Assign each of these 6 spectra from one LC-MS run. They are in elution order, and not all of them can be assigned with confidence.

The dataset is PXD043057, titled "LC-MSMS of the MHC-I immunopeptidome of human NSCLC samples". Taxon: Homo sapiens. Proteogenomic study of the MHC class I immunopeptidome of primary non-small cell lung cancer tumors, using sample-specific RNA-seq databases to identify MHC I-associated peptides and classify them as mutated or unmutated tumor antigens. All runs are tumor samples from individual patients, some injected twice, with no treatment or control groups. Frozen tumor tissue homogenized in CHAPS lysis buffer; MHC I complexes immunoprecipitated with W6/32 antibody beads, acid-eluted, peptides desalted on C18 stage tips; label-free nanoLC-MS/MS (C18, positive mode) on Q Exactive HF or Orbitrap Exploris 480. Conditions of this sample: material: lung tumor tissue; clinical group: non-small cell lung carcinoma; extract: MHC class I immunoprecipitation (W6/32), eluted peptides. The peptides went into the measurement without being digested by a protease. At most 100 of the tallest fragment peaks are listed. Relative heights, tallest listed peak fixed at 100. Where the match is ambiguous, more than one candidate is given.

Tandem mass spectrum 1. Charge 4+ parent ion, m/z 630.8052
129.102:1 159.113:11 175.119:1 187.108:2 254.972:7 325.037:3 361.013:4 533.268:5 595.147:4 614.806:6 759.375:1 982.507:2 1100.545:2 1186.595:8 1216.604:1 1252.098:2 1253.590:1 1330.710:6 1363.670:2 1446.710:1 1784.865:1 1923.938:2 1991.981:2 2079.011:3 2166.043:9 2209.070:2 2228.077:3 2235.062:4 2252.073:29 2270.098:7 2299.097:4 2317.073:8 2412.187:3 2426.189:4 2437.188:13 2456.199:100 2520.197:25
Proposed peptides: {"SVSSSSYRRM[+15.9949]FGGPGTASRPSSSR": 0.60}
Interpreted peaks:
y1 +R: 175.119
y5: 533.268
y13: 1216.604
y14 +F: 1363.670
b2 +SV: 187.108
y7-17: 759.375
y15-64: 1446.710
y22-64: 2270.098
y22-17: 2317.073
b19-64: 1923.938
a2: 159.113
precursor-64^4: 614.806
precursor: 2520.197

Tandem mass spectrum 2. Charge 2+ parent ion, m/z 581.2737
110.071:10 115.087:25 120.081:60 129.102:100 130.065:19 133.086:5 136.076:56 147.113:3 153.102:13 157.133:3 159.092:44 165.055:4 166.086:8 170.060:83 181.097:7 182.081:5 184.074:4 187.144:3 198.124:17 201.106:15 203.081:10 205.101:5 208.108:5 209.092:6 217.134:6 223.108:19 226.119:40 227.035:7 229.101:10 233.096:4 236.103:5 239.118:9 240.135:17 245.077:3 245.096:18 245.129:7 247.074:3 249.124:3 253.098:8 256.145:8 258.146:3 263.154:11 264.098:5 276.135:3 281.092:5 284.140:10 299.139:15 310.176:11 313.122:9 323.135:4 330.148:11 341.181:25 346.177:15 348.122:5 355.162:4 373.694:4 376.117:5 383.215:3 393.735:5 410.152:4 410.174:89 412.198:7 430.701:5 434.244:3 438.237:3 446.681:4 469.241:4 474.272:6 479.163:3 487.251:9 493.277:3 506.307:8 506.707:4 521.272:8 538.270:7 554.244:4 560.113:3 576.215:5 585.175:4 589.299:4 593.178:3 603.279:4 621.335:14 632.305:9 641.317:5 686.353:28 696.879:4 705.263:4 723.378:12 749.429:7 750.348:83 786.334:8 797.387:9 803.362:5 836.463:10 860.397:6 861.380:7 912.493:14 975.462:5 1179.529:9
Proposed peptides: {"WPQPDKPM[+15.9949]F": 0.99}
Formula: C55H76N12O14S | Matched intensity: 34% | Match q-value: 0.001
Interpreted peaks:
y1 +F: 166.086
y2 +M[+15.9949]: 313.122
y3 +P: 410.174
y4 +K: 538.270
y6 +PD: 750.348
y8 +PQ: 975.462
b2 +WP: 284.140
b3 +Q: 412.198
y2-64: 249.124
y3-64: 346.177
y4-64: 474.272
y5-64: 589.299
y6-64: 686.353
y7-18: 860.397
y7-17: 861.380
y7-18^2: 430.701
a2: 256.145
int(PDK): 341.181
int(PDKP): 438.237
int(QPDK): 469.241
imm F: 120.081
imm W: 159.092

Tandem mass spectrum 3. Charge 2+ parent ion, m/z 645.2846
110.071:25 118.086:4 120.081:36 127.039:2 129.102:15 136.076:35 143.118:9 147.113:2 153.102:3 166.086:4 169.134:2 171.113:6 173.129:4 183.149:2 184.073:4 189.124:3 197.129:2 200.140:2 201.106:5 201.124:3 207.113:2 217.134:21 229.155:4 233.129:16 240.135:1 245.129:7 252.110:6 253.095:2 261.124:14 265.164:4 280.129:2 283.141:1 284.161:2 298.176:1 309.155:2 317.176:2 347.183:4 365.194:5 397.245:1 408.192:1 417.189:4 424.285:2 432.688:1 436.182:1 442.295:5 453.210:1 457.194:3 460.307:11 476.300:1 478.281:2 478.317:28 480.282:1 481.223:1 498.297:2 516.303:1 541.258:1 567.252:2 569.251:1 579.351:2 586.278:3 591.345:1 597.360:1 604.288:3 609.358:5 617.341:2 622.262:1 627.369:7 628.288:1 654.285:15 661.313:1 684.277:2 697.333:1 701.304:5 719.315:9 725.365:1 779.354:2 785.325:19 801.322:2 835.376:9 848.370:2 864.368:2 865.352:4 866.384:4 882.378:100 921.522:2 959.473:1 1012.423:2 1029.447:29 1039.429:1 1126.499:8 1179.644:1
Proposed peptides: {"YPFPMSNRDY": 0.99}
Formula: C59H80N14O17S | Matched intensity: 55% | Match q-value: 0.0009
Interpreted peaks:
y3 +RDY: 453.210
y4 +N: 567.252
y5 +S: 654.285
y6 +M: 785.325
y7 +P: 882.378
y8 +F: 1029.447
y9 +P: 1126.499
b2 +YP: 261.124
b3 +F: 408.192
y3-17: 436.182
y7-18: 864.368
y7-17: 865.352
y7-18^2: 432.688
y8-17: 1012.423
a2: 233.129
int(PF-28): 217.134
int(PF): 245.129
int(PMSNR): 586.278
int(PMSNRD): 701.304
imm F: 120.081
imm Y: 136.076

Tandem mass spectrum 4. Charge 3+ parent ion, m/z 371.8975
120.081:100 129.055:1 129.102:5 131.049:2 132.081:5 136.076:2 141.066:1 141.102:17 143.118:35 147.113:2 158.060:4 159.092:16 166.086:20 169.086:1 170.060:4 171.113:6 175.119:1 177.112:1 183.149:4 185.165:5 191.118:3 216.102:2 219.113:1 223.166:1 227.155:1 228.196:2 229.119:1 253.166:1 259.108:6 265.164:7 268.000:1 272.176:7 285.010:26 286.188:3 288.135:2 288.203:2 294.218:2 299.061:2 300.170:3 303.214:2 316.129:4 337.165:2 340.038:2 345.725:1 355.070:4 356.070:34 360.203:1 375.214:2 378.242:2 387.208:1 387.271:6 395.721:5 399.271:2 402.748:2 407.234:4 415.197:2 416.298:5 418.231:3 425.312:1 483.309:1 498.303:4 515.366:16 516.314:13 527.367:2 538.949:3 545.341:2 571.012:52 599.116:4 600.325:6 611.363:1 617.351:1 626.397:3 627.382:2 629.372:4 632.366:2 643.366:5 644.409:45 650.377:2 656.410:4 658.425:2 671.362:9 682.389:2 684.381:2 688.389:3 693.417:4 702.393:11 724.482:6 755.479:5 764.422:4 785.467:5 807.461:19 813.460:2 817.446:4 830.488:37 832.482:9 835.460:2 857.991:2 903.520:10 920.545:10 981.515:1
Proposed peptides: {"AVIWEVLRK": 0.99}
Formula: C53H88N14O12 | Matched intensity: 27% | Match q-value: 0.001
Interpreted peaks:
y1 +K: 147.113
y2 +R: 303.214
y3 +L: 416.298
y4 +V: 515.366
y5 +E: 644.409
y6 +W: 830.488
b2 +AV: 171.113
y1-18: 129.102
y2-17: 286.188
y3-17: 399.271
y5-18: 626.397
y5-17: 627.382
y6-17: 813.460
y6-17^2: 407.234
a2: 143.118
int(WEV): 415.197
int(EVLR): 498.303
imm W: 159.092

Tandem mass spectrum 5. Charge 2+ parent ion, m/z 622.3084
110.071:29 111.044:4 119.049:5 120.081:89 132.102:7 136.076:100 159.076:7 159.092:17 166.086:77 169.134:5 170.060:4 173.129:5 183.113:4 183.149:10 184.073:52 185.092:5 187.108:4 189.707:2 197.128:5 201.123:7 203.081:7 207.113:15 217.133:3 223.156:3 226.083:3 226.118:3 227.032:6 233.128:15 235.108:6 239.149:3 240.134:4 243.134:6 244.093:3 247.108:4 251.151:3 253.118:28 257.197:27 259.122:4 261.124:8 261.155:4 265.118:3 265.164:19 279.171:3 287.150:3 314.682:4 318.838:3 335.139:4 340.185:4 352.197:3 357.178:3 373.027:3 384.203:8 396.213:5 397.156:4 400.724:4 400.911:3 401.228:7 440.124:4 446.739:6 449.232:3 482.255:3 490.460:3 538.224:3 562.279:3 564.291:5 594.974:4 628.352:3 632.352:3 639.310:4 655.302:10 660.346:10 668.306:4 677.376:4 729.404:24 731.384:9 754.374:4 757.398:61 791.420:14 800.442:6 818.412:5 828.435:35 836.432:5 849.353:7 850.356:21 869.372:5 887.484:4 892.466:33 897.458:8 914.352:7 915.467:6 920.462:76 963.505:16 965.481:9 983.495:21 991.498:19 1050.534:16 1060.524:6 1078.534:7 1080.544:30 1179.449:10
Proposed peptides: {"YPFRLNEASF": 0.99}
Formula: C59H82N14O16 | Matched intensity: 57% | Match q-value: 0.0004
Interpreted peaks:
y1 +F: 166.086
y2 +S: 253.118
y7: 836.432
y8 +F: 983.495
y9 +P: 1080.544
b2 +YP: 261.124
b4 +FR: 564.291
b5 +L: 677.376
b6 +N: 791.420
b6^2: 396.213
b7 +E: 920.462
b8 +A: 991.498
b9 +S: 1078.534
y2-18: 235.108
y7-18: 818.412
y8-18: 965.481
b5-17: 660.346
b9-18: 1060.524
a2: 233.128
a7: 892.466
a8: 963.505
a9: 1050.534
int(AS): 159.076
int(NE-18): 226.083
int(NE): 244.093
int(LNE): 357.178
int(PFR): 401.228
int(PFRLN): 628.352
int(PFRLNE): 757.398
imm F: 120.081
imm Y: 136.076

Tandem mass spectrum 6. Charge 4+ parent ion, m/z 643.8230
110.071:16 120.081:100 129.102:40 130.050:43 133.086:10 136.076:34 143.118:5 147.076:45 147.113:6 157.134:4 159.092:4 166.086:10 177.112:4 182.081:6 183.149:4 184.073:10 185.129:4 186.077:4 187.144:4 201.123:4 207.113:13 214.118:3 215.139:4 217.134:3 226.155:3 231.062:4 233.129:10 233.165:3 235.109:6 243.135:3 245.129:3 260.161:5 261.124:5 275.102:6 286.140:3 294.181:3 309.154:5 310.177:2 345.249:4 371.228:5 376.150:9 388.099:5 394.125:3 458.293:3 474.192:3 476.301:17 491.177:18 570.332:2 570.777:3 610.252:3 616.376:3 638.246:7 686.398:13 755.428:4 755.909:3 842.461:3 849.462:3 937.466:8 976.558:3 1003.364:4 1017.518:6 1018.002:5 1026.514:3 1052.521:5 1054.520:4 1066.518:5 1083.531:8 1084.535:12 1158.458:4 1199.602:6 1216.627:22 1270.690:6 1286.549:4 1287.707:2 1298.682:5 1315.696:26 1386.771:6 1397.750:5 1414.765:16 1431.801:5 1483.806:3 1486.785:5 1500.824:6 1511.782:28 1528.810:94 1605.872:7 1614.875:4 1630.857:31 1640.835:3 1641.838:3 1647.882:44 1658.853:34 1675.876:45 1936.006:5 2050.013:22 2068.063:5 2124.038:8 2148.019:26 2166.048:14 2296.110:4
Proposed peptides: {"FRRRDTAQQGVVNFPYDDFIQ": 0.99}
Formula: C115H170N34O34 | Matched intensity: 62% | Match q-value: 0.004
Interpreted peaks:
y1 +Q: 147.076
y2 +I: 260.161
b4: 616.376
b10: 1216.627
b11 +V: 1315.696
b12 +V: 1414.765
b13 +N: 1528.810
b14 +F: 1675.876
b16 +PY: 1936.006
b18 +DD: 2166.048
b18^2: 1083.531
y1-17: 130.050
y2-17: 243.135
b10-17: 1199.602
b11-17: 1298.682
b12-17: 1397.750
b13-17: 1511.782
b13-18^2: 755.909
b14-17: 1658.853
b18-18: 2148.019
a11: 1287.707
a12: 1386.771
a14: 1647.882
int(VN): 214.118
int(FP-28): 217.134
int(DD): 231.062
int(PY-28): 233.129
int(FP): 245.129
int(PY): 261.124
int(PYD): 376.150
int(YDD): 394.125
int(PYDD): 491.177
int(PYDDF): 638.246
imm F: 120.081
imm Y: 136.076